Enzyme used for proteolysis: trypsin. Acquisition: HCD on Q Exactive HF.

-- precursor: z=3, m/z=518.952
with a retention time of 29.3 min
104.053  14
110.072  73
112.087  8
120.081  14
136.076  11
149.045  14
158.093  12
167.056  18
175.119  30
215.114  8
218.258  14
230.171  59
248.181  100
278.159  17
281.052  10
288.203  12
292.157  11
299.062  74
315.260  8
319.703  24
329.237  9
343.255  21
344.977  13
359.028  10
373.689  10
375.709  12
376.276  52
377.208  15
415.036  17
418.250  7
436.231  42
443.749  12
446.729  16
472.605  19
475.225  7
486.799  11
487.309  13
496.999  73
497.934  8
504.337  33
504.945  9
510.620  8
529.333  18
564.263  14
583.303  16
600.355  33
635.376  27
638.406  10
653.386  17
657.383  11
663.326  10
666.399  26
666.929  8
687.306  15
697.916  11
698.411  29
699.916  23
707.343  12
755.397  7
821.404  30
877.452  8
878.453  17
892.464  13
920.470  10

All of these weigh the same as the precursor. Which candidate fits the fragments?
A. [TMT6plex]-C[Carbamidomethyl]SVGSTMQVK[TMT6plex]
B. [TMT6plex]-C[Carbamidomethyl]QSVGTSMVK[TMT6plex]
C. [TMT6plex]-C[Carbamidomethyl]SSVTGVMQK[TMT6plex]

[TMT6plex]-C[Carbamidomethyl]SSVTGVMQK[TMT6plex], labeled C. Matches among the b and y ions: 3 for A, 1 for B and 7 for C.

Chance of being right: 0.99
Fragment annotation: [(376.276, "y(1)"), (504.337, "y(2)"), (635.376, "y(3)"), (564.263, "b(3)"), (663.326, "b(4)"), (821.404, "b(6)"), (920.470, "b(7)"), (487.309, "y(2)-NH3"), (104.053, "immonium M"), (230.171, "tag ion")]